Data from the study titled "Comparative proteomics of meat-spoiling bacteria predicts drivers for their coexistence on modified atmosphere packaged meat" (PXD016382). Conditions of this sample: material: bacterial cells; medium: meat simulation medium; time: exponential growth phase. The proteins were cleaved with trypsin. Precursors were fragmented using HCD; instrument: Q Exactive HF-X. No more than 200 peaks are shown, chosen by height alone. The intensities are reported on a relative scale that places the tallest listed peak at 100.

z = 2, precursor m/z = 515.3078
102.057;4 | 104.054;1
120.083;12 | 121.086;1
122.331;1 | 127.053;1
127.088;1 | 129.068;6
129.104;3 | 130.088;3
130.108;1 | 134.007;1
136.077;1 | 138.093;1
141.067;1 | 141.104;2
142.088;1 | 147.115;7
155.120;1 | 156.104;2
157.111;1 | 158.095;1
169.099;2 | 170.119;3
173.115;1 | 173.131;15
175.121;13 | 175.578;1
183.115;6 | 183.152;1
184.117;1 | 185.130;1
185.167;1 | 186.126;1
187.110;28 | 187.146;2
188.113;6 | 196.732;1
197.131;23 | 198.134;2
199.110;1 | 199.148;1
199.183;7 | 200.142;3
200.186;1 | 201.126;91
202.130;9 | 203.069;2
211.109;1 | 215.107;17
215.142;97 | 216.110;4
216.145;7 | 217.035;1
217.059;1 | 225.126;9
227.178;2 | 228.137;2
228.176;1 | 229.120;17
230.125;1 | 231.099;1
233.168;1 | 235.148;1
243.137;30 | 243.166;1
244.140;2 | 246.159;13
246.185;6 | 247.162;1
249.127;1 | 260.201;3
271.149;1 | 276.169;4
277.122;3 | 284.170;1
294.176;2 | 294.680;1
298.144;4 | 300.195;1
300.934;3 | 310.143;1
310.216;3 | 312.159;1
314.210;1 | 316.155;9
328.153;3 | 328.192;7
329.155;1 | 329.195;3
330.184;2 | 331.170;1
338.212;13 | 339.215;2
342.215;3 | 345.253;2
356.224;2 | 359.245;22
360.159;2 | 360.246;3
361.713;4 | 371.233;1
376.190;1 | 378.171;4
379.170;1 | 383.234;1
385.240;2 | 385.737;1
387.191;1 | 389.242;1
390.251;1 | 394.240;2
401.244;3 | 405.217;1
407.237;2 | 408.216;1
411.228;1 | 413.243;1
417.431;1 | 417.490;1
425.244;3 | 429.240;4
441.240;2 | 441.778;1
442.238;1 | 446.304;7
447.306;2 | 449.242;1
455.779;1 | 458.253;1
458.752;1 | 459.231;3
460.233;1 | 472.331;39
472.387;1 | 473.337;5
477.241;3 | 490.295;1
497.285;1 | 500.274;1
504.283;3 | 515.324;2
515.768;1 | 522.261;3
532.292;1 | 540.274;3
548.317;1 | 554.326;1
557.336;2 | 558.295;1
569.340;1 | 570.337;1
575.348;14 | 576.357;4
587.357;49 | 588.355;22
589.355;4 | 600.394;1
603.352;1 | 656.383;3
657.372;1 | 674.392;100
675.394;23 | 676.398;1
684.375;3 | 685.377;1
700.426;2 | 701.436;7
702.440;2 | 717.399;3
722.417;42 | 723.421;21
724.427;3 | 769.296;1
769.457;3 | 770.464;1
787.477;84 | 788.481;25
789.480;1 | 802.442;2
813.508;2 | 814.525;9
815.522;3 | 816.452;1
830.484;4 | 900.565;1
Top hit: EILSDIIAR (prob. 0.99)
Molecular formula: C45H80N12O15
Calculated monoisotopic mass: 1028.5866 Da
Intensity explained: 65%
Residues whose order the peaks leave open: none
Marked peaks: 175.121 y1+; 246.159 y2+; 359.245 y3+; 472.331 y4+; 587.357 y5+; 674.392 y6+; 787.477 y7+; 394.240 y7++; 900.565 y8+; 243.137 b2+; 356.224 b3+; 157.111 y1-H2O+; 158.095 y1-NH3+; 342.215 y3-NH3+; 656.383 y6-H2O+; 385.240 y7-H2O++; 441.778 y8-H2O++; 225.126 b2-H2O+; 338.212 b3-H2O+; 425.244 b4-H2O+; 540.274 b5-H2O+; 102.057 a1+; 215.142 a2+; 173.131 internal-LS-CO; 183.115 internal-LS-H2O; 185.130 internal-IA; 199.183 internal-IL-CO; 201.126 internal-LS; 203.069 internal-SD; 227.178 internal-IL; 229.120 internal-DI; 298.144 internal-LSD-H2O; 314.210 internal-ILS; 316.155 internal-LSD; 413.243 internal-DIIA; 429.240 internal-ILSD; 184.117 internal-LS-H2O iso1; 200.186 internal-IL-CO iso1; 202.130 internal-LS iso1; 216.145 a2+ iso1; 230.125 internal-DI iso1; 244.140 b2+ iso1; 247.162 y2+ iso1; 339.215 b3-H2O+ iso1; 360.246 y3+ iso1; 473.337 y4+ iso1; 588.355 y5+ iso1; 589.355 y5+ iso2; 675.394 y6+ iso1; 676.398 y6+ iso2; 788.481 y7+ iso1; 789.480 y7+ iso2